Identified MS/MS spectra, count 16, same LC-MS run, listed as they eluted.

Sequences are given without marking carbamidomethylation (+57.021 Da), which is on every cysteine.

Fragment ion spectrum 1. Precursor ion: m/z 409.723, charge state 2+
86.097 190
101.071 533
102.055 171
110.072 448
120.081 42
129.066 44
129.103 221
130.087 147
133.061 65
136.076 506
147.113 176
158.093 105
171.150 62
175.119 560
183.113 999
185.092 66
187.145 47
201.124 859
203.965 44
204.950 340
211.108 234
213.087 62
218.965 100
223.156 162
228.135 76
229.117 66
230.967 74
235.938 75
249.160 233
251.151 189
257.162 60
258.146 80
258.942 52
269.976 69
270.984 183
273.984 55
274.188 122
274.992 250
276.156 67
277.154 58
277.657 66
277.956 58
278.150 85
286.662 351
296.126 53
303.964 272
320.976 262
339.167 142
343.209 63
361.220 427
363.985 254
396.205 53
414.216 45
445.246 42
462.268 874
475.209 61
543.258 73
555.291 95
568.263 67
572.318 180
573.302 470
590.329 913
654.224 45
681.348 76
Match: EVQTSVR - very high
Chemical formula: C33H59N11O13; Bonds covered: 5 of 6
Peak annotations:
y1: 175.119
y2: 274.188
y3: 361.220
y4: 462.268
y5: 590.329
b2: 229.117
y1-NH3: 158.093
y2-NH3: 257.162
y3-H2O: 343.209
y4-NH3: 445.246
y5-H2O: 572.318
y5-NH3: 573.302
y5-H2O(2+): 286.662
b2-H2O: 211.108
b3-H2O: 339.167
a1: 102.055
a2: 201.124
int(VQ): 228.135
imm. Q: 101.071

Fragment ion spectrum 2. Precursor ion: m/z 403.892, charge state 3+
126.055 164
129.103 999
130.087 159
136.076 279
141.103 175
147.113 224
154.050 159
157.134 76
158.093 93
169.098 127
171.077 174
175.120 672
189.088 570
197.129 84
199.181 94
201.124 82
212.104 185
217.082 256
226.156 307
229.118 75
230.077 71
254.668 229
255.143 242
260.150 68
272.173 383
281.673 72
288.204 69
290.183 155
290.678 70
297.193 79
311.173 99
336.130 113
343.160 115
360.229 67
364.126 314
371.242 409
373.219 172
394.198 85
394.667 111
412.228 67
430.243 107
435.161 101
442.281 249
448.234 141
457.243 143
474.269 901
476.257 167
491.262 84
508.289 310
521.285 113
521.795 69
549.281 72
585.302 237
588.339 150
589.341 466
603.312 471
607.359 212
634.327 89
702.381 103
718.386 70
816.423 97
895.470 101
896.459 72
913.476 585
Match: APKPNVETTPR - very high
Chemical formula: C52H88N16O17; Bonds covered: 9 of 10
Peak annotations:
y1: 175.120
y2: 272.173
y3: 373.219
y4: 474.269
y5: 603.312
y6: 702.381
y7: 816.423
y8: 913.476
y8(2+): 457.243
y9(2+): 521.285
b2: 169.098
b3: 297.193
b5: 508.289
b6: 607.359
y1-NH3: 158.093
y2-NH3: 255.143
y5-H2O: 585.302
y8-H2O: 895.470
y8-H2O(2+): 448.234
b5-NH3: 491.262
b7-H2O: 718.386
a2: 141.103
int(VE-CO): 201.124
int(PN): 212.104
int(PK): 226.156
int(VE): 229.118
int(PNV): 311.173
int(NVE): 343.160

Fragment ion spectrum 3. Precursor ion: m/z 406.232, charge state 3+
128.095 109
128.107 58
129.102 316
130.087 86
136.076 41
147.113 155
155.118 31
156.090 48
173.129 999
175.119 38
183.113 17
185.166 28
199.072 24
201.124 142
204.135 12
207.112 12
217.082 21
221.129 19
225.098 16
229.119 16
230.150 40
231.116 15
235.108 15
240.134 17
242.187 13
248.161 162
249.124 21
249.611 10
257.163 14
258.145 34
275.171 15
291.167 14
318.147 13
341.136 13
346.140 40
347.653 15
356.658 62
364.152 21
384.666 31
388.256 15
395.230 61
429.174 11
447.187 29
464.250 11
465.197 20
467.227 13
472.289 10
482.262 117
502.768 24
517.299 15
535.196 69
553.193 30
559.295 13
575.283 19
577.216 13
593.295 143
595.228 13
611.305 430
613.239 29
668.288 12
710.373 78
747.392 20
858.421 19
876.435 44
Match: VLKETEELQK - high
Chemical formula: C53H93N13O19; Bonds covered: 7 of 9
Peak annotations:
y1: 147.113
y2: 275.171
y3: 388.256
y4: 517.299
y6: 747.392
y7: 876.435
y8(2+): 502.768
y1-H2O: 129.102
y1-NH3: 130.087
y2-H2O: 257.163
y2-NH3: 258.145
y7-H2O: 858.421
a2: 185.166

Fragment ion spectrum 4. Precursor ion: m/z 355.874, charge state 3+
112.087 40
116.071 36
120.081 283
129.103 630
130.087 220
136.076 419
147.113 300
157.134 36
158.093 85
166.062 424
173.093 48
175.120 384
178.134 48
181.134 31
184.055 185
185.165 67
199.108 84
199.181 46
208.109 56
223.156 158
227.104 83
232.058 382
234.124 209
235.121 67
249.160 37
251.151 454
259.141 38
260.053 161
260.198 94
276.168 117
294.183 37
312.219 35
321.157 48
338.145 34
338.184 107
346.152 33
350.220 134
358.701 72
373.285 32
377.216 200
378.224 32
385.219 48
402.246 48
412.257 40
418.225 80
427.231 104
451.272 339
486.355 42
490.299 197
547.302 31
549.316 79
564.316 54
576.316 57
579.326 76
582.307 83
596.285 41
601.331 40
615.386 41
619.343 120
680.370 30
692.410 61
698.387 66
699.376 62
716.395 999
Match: VIHPELTTR - very high
Chemical formula: C47H80N14O14; Bonds covered: 7 of 8
Peak annotations:
y1: 175.120
y2: 276.168
y3: 377.216
y4: 490.299
y5: 619.343
y6: 716.395
y6(2+): 358.701
y7(2+): 427.231
b3: 350.220
b5: 576.316
y1-NH3: 158.093
y2-NH3: 259.141
y5-H2O: 601.331
y6-H2O: 698.387
y6-NH3: 699.376
y7-H2O(2+): 418.225
a2: 185.165
imm. R-NH3: 112.087

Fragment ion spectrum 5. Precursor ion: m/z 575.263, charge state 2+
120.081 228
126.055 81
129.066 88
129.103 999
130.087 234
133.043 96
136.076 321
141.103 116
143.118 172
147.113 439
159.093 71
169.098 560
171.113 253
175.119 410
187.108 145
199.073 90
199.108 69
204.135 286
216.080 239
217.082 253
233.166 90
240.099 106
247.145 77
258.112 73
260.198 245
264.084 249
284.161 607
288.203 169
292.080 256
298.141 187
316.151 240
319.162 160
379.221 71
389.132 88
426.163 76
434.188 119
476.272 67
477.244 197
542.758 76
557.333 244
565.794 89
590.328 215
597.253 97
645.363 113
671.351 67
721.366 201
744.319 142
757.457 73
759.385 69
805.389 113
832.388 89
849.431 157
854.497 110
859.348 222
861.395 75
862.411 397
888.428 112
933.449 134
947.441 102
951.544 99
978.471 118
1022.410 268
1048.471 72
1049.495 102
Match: TDAGCEELVR - high
Chemical formula: C45H76N14O19S; Bonds covered: 6 of 9
Peak annotations:
y1: 175.119
y5: 645.363
y6: 805.389
y7: 862.411
y8: 933.449
y9: 1048.471
b2: 217.082
b2-H2O: 199.073
imm. C(cam): 133.043

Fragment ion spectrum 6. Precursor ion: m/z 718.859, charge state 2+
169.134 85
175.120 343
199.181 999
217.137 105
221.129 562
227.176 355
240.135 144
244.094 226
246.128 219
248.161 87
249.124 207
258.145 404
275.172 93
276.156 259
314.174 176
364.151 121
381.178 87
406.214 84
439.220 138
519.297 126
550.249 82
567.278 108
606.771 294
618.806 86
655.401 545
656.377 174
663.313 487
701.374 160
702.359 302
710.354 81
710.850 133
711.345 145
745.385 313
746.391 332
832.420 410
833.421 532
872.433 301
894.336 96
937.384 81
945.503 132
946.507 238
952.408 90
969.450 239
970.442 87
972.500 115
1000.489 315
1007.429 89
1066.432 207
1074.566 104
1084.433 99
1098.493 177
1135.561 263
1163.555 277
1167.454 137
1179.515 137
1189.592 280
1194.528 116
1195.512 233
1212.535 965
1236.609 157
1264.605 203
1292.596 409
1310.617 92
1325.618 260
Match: TFDQLSPEESKR - very high
Chemical formula: C61H97N17O23; Bonds covered: 6 of 11
Peak annotations:
y1: 175.120
y6: 745.385
y7: 832.420
y8: 945.503
b2: 249.124
b3: 364.151
a2: 221.129

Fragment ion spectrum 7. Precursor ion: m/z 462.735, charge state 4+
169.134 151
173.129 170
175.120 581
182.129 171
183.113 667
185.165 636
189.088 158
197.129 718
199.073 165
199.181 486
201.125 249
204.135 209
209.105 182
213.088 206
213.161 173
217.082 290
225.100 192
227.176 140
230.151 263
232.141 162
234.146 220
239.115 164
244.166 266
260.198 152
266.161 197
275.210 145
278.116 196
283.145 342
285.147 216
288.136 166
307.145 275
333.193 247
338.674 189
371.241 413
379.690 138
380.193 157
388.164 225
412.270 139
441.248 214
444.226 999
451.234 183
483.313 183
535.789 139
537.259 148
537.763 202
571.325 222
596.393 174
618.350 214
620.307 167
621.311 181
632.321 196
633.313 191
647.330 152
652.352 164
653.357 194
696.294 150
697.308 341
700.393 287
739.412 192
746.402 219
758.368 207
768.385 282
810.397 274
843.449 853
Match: QVYSHYPDFDLAHKK - high
Chemical formula: C86H122N22O24; Bonds covered: 5 of 14
Peak annotations:
y2: 275.210
y3: 412.270
y4: 483.313
y5: 596.393
y9(2+): 535.789

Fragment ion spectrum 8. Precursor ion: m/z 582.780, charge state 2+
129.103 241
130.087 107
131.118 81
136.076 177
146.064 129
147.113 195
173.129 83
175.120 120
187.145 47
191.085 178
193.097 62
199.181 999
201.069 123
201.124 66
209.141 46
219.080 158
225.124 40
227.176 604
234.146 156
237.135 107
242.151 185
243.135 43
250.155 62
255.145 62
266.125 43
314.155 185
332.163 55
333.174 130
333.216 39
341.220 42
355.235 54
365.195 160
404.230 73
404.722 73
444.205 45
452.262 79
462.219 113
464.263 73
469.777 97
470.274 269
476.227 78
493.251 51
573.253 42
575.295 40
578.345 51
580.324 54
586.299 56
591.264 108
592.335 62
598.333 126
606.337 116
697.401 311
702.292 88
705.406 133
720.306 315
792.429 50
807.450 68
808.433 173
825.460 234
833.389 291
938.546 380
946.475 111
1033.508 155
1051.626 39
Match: MSLIEEEGEK - very high
Chemical formula: C48H81N11O20S; Bonds covered: 8 of 9
Peak annotations:
y1: 147.113
y3: 333.174
y4: 462.219
y5: 591.264
y6: 720.306
y7: 833.389
y8: 946.475
y9: 1033.508
b2: 219.080
b3: 332.163
y1-H2O: 129.103
y1-NH3: 130.087
y4-H2O: 444.205
y5-H2O: 573.253
y6-H2O: 702.292
b2-H2O: 201.069
b3-H2O: 314.155
a2: 191.085
Likely also present: LILQVQHVSK, 2+, precursor 582.86. Ions: b2 227.176, y2 234.146, y3 333.216, y4 470.274, y5 598.333, y6 697.401, y7 825.460, y8 938.546, y9 1051.626

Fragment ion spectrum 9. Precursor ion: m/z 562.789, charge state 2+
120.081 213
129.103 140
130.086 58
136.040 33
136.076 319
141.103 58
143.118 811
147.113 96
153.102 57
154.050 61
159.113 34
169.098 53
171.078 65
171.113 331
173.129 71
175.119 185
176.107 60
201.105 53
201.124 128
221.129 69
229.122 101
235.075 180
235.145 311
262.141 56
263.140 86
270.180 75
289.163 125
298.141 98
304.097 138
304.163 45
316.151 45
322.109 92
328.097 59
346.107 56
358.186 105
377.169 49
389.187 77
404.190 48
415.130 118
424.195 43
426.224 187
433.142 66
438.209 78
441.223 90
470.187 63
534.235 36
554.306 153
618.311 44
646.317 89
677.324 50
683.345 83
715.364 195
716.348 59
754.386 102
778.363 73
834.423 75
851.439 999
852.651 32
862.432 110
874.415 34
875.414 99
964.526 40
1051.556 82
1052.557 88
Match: YVFPEDQVK - high
Chemical formula: C53H77N11O16; Bonds covered: 4 of 8
Peak annotations:
y1: 147.113
y5: 618.311
y6: 715.364
y6(2+): 358.186
y7: 862.432
b2: 263.140
y1-H2O: 129.103
y1-NH3: 130.086
a2: 235.145
imm. F: 120.081
imm. Y: 136.076
Likely also present: GIVESM(+15.99)SIPAEIHER, 3+, precursor 561.95. Ions: b2 171.113, y1 175.119, b3 270.180, y2 304.163, y3 441.223, y4 554.306, y5 683.345, y6 754.386, y7 851.439, y8 964.526, y9 1051.556

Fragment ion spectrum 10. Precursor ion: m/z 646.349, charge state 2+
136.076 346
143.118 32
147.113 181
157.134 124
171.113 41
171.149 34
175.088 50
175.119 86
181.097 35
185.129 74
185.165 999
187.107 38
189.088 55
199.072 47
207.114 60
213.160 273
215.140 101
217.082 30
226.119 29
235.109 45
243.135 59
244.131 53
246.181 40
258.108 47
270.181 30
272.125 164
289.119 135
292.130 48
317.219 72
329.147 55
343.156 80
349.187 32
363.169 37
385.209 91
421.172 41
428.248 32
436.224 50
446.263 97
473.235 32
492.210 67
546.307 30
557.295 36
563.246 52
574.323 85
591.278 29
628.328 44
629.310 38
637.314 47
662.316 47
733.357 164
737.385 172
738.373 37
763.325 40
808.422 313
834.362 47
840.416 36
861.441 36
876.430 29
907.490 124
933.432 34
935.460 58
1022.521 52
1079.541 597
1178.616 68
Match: LVGDVAYQEAVK - very high
Chemical formula: C58H94N14O19; Bonds covered: 11 of 11
Peak annotations:
y1: 147.113
y2: 246.181
y3: 317.219
y4: 446.263
y5: 574.323
y6: 737.385
y7: 808.422
y8: 907.490
y9: 1022.521
y10: 1079.541
y11: 1178.616
b2: 213.160
b3: 270.181
b4: 385.209
y4-H2O: 428.248
y5-NH3: 557.295
a2: 185.165
int(VA-CO): 143.118
int(VA): 171.113
int(AY-CO): 207.114
int(AY): 235.109
int(QE): 258.108
int(VGD): 272.125
int(YQ): 292.130
int(QEA): 329.147
int(AYQ): 363.169
int(YQE): 421.172
int(AYQE): 492.210
imm. Y: 136.076

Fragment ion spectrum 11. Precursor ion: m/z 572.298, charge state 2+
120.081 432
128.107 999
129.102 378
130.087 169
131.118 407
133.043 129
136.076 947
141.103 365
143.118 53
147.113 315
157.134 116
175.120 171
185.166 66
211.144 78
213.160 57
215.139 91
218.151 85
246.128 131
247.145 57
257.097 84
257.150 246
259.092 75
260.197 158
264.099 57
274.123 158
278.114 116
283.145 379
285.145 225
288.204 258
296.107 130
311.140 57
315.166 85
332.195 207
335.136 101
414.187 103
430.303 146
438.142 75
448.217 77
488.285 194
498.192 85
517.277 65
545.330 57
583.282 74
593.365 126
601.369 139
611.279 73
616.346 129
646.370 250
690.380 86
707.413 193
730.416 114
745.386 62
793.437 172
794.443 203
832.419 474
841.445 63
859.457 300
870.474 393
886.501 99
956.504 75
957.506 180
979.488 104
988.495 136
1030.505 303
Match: ICYNYGIIK - very high
Chemical formula: C53H82N12O14S; Bonds covered: 7 of 8
Peak annotations:
y1: 147.113
y2: 260.197
y4: 430.303
y5: 593.365
y6: 707.413
y7: 870.474
y8: 1030.505
b2: 274.123
y1-H2O: 129.102
y1-NH3: 130.087
y6-NH3: 690.380
a2: 246.128
int(NYG): 335.136
int(CYN): 438.142
int(NYGI): 448.217
imm. C(cam): 133.043
imm. Y: 136.076

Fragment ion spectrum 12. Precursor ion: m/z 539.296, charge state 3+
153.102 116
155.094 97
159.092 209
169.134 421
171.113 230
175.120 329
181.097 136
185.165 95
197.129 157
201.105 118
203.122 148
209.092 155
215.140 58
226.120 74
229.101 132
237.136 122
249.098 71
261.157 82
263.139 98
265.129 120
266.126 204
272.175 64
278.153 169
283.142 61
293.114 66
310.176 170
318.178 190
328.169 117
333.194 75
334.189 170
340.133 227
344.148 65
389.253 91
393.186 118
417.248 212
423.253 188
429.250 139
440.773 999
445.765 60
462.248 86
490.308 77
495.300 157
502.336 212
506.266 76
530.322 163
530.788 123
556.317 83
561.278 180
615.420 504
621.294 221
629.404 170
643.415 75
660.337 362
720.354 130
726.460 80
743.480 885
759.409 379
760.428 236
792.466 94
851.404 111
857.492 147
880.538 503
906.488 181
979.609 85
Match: VKDTTDVPMVLVGNK - high
Chemical formula: C70H122N18O23S; Bonds covered: 7 of 14
Peak annotations:
y2: 261.157
y3: 318.178
y4: 417.248
y5: 530.322
y6: 629.404
y7: 760.428
y8: 857.492
y8(2+): 429.250

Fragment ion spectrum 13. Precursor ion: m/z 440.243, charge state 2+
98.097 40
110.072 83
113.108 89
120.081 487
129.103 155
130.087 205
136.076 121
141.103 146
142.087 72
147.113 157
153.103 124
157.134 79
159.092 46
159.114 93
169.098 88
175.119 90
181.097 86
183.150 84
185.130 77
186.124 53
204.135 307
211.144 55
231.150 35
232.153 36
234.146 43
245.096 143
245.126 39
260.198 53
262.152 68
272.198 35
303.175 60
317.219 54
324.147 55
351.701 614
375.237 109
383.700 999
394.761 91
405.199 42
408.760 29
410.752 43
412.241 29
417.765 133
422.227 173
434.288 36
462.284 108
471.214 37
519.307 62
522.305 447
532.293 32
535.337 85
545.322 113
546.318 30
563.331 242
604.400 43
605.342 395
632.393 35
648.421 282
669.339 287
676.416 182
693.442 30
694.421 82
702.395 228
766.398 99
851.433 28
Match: LPM(+15.99)FLSR - very high
Chemical formula: C40H66N10O10S; Bonds covered: 6 of 6
Peak annotations:
y1: 175.119
y2: 262.152
y3: 375.237
y4: 522.305
y5: 669.339
y6: 766.398
y6(2+): 383.700
b2: 211.144
y2-NH3: 245.126
y5-CH4SO: 605.342
y6-CH4SO: 702.395
y6-CH4SO(2+): 351.701
a2: 183.150
imm. F: 120.081

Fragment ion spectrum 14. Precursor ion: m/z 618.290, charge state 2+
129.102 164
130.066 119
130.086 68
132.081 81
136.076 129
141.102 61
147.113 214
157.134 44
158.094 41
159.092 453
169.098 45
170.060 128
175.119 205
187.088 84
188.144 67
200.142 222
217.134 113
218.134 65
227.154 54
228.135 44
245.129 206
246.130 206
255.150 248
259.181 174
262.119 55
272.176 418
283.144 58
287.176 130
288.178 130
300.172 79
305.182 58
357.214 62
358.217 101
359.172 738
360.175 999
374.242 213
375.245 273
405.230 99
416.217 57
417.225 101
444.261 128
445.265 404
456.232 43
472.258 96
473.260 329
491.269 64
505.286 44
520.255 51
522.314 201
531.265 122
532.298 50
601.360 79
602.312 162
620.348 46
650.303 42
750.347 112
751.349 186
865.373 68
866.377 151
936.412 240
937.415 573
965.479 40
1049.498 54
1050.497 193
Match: WLADTEDMVR - very high
Chemical formula: C53H82N14O18S; Bonds covered: 7 of 9
Peak annotations:
y1: 175.119
y3: 405.230
y4: 520.255
y6: 750.347
y7: 865.373
y8: 936.412
y9: 1049.498
b2: 300.172
y1-NH3: 158.094
a2: 272.176
imm. W: 159.092

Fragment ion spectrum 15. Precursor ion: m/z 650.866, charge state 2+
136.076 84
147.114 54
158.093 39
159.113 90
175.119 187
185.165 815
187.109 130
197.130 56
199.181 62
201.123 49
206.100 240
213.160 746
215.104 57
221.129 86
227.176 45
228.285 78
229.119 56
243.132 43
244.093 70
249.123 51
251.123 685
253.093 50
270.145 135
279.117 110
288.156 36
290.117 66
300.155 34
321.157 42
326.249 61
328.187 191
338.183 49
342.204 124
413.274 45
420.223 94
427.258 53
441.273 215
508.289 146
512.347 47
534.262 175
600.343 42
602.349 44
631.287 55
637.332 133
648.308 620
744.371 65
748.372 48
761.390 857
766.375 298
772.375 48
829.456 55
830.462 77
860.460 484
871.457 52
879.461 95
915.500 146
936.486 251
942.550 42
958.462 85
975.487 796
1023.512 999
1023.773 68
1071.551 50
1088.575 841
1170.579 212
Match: VLLDVLNNSSAR - very high
Chemical formula: C55H97N17O19; Bonds covered: 8 of 11
Peak annotations:
y1: 175.119
y4: 420.223
y5: 534.262
y6: 648.308
y7: 761.390
y8: 860.460
y9: 975.487
y10: 1088.575
b2: 213.160
b3: 326.249
b4: 441.273
y1-NH3: 158.093
y6-NH3: 631.287
y7-NH3: 744.371
y9-NH3: 958.462
y10-NH3: 1071.551
a2: 185.165
int(DV-CO): 187.109
int(LL-CO): 199.181
int(LD-CO): 201.123
int(DV): 215.104
int(LL): 227.176
int(LD): 229.119
int(LDV): 328.187
int(LLD): 342.204

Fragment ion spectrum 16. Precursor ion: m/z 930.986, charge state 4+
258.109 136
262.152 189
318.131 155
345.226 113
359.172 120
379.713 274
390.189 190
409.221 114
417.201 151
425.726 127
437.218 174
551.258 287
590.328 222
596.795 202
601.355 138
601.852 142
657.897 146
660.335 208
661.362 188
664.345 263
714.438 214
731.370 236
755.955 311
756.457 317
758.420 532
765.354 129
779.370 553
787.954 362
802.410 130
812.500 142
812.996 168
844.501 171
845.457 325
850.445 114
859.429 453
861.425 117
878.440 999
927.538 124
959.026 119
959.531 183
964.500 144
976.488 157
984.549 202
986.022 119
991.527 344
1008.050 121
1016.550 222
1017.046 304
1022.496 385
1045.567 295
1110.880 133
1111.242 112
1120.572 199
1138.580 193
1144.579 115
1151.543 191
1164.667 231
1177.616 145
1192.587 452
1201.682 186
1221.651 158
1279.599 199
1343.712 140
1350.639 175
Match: TTDVILGTHIIGPGGGELINEAVLAQEYGAAAEDVAR - high
Chemical formula: C162H262N44O56; Bonds covered: 12 of 36
Peak annotations:
y3: 345.226
y6: 660.335
y7: 731.370
y8: 802.410
y9: 859.429
y10: 1022.496
y11: 1151.543
y12: 1279.599
y13: 1350.639
b3: 318.131
b4: 417.201
b11: 1164.667
int(LGTH): 409.221

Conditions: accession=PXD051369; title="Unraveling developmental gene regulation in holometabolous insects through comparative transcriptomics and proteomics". This sample is of Bombyx mori origin. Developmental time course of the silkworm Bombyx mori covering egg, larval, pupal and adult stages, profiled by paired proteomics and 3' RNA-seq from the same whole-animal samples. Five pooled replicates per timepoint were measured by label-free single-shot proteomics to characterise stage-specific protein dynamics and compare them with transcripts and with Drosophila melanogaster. The sample: material: whole animal; time: pupa, day 3 post-pupation; stage: pupa. Peptides were generated by digestion with trypsin. Tandem mass spectra were obtained on Orbitrap Exploris 480 by means of HCD fragmentation.